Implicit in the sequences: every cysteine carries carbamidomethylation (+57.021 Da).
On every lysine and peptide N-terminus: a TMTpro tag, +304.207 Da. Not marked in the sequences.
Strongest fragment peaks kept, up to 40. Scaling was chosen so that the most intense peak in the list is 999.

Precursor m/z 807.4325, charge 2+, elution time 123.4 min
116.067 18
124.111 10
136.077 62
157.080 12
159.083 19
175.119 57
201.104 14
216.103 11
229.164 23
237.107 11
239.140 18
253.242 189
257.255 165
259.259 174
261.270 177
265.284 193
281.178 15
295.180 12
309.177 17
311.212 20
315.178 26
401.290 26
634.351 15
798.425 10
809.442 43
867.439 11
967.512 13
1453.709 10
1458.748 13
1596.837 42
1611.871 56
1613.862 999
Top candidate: TNNLGYMDLLR
Posterior probability: 80%
Explained peaks:
136.077: immonium Y
175.119: y1
315.178: y5-H2O++
401.290: y3
634.351: b3
798.425: parent-H2O++
867.439: y7
967.512: b6
1613.862: parent

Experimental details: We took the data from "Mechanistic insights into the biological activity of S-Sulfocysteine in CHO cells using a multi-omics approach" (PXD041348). Sample from Cricetulus griseus. Experimental condition: run type: fraction series; strain: CHO-K1 GS; material: cells; extract: tryptic peptides, high pH reversed-phase fraction; fraction: fraction 3. For digestion, trypsin was used. The spectra were recorded on timsTOF Pro.